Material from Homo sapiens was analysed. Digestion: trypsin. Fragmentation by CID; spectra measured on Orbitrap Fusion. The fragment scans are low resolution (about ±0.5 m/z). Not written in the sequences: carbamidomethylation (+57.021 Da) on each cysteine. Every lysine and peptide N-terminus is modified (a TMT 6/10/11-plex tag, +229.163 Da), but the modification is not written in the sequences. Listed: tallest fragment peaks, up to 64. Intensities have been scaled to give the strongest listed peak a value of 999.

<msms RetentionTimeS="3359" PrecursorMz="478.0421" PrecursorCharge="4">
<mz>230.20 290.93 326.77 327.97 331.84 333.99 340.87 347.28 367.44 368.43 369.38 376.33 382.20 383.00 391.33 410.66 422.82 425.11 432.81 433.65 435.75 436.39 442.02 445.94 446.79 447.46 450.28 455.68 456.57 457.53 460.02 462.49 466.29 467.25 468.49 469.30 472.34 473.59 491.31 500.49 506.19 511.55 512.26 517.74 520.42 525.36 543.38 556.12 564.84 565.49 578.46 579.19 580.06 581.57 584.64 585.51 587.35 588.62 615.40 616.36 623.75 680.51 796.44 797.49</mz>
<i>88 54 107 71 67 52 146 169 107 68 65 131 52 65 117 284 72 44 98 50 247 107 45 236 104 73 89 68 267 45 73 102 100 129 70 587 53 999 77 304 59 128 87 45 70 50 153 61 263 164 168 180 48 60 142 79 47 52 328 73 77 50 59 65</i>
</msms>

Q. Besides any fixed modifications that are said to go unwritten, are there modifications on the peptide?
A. None to report.

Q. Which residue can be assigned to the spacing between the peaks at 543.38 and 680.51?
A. Observed 137.13, residue mass 137.06, matched to histidine (H).

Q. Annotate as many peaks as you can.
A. 376.33 y1 | 367.44 y2^2+ | 500.49 y4^2+ | 564.84 y5^2+ | 615.40 y6^2+ | 543.38 b3 | 680.51 b4 | 340.87 b4^2+ | 391.33 b5^2+ | 520.42 b7^2+ | 525.36 b3-18 | 511.55 b7-18^2+ | 473.59 precursor-18^4+

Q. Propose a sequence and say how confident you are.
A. ILSHTEEHKK (prob. 0.99)